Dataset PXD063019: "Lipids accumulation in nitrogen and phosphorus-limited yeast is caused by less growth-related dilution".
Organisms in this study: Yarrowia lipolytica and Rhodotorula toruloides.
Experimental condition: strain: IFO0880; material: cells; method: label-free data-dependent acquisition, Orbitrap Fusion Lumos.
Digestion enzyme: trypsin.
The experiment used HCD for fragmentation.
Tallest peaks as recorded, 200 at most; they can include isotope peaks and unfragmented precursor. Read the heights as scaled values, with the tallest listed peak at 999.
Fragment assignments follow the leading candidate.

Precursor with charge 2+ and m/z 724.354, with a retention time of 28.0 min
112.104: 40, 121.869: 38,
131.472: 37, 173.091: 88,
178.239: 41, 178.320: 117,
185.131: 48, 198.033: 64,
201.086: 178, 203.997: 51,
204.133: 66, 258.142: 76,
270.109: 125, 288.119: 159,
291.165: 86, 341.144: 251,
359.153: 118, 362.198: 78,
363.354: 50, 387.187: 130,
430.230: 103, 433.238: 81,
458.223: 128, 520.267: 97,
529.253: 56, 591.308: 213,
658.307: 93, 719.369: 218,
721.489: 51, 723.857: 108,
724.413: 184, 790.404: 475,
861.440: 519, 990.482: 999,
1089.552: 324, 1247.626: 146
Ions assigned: 173.091 -> a2 | 201.086 -> b2 | 204.133 -> y2 | 258.142 -> int. SAV | 270.109 -> b3-H2O | 288.119 -> b3 | 291.165 -> y3 | 341.144 -> b4-H2O | 359.153 -> b4 | 362.198 -> y4 | 387.187 -> y9-NH3++ | 430.230 -> a5 | 433.238 -> y5 | 458.223 -> b5 | 520.267 -> y6 | 591.308 -> y7 | 658.307 -> b7 | 719.369 -> y8 | 790.404 -> y9 | 861.440 -> y10 | 990.482 -> y11 | 1089.552 -> y12 | 1247.626 -> y14
Call: AESAVEAAQASAASGK (confidence 0.99)
Elemental formula: C58H98N18O25
Share of listed intensity explained: 84%
Neutral mass: 1446.693 Da
Residues whose order the peaks leave open: A1-E2, G15-K16